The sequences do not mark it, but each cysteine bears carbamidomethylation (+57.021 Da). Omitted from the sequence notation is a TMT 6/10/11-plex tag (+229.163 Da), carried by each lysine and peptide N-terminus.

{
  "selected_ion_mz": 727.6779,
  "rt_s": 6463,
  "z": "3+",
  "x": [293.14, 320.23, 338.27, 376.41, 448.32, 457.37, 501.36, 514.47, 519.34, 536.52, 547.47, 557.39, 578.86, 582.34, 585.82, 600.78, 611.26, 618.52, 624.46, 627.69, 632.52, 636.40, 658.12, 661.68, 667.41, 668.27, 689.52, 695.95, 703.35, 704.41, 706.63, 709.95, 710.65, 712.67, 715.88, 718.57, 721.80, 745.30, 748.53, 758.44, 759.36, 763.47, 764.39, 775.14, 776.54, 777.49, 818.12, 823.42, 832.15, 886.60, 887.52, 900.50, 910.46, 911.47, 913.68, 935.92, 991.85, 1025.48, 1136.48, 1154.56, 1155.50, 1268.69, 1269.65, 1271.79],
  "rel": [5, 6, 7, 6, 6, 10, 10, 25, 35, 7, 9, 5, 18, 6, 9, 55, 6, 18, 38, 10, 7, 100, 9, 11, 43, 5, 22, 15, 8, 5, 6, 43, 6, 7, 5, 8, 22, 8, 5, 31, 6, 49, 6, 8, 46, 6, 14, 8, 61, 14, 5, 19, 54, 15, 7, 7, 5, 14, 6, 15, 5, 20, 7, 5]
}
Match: GLFAASHNEDFPFHAEY 99%
Formula: C99[13C]4H138N23[15N]O29 | Theoretical neutral mass: 2180.0166 Da | Precursor error: -2.2 ppm | Explained intensity: 80% | Cleavages seen: 14 of 16 | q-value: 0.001 | Species: Mus musculus | Termini: one end was not made by the enzyme
Fragment annotation: 519.34 y4, 763.47 y6, 910.46 y7, 1025.48 y8, 1154.56 y9, 1268.69 y10, 703.35 y11^2, 818.12 y14^2, 547.47 b3, 618.52 b4, 689.52 b5, 776.54 b6, 913.68 b7, 457.37 b7^2, 514.47 b8^2, 578.86 b9^2, 1271.79 b10, 636.40 b10^2, 709.95 b11^2, 758.44 b12^2, 832.15 b13^2, 900.50 b14^2, 600.78 b14^3, 624.46 b15^3, 667.41 b16^3, 293.14 y2-18, 501.36 y4-18, 627.69 b10-18^2, 748.53 a6, 721.80 parent-18^3, 764.39 y6+i, 777.49 b6+i, 911.47 y7+i, 1155.50 y9+i, 1269.65 y10+i

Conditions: The sample under study is from Mus musculus. Whole hearts lysed in SDS buffer, reduced/alkylated, methanol/chloroform precipitated, Lys-C/trypsin digested, TMT 10-plex labelled, basic reversed-phase fractionated into 24 fractions, LC-MS/MS on Orbitrap Fusion. Sample conditions: strain: Diversity Outbred; material: heart; mixed in run: 10 mice of ages 6, 12 and 18 months, both sexes. Enzymatic digestion was performed using trypsin. Note that the data were acquired on Orbitrap Fusion with CID fragmentation. Low-resolution MS/MS; allow 0.5 m/z on fragment masses.